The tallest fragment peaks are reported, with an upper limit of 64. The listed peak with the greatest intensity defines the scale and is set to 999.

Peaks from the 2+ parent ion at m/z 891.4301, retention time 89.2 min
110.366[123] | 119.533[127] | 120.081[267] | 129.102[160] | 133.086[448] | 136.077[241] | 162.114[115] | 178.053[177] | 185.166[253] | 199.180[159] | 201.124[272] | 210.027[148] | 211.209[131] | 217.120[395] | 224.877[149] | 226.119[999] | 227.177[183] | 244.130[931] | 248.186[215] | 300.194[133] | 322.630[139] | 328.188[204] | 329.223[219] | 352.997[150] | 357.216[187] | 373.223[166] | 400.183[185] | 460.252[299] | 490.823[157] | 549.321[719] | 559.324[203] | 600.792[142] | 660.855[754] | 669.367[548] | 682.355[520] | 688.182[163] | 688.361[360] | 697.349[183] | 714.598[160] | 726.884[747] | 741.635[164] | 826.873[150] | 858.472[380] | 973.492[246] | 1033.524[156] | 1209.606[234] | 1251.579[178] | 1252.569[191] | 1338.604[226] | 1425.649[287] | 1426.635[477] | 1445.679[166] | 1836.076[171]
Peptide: GSVISSYDDGIEVSRPT
Assignment confidence: 0.99
Alternatives: none
Formula: C75H120N20O30
Calculated monoisotopic mass: 1780.8479 Da
Bonds covered: 11 of 16
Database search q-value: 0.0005
Cleavage: one end was not made by the enzyme
Stretches of unproven order: G1-V3, Y7-D8, G10-I11, P16-T17
Fragment matches:
- 136.077: imm(Y)
- 217.120: y(2)+
- 226.119: b(3)-H2O+
- 244.130: b(3)+
- 300.194: int SVI
- 357.216: b(4)+
- 373.223: y(3)+
- 460.252: y(4)+
- 559.324: y(5)+
- 688.361: y(6)+
- 858.472: y(8)+
- 973.492: y(9)+
- 1251.579: y(11)+
- 1338.604: y(12)+
- 1425.649: y(13)+

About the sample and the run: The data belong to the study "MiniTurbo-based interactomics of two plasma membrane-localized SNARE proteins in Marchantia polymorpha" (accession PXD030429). The biological source of the sample is Marchantia polymorpha. Proteins were subjected to digestion with trypsin. The spectra come from Q Exactive, and fragmentation was by HCD.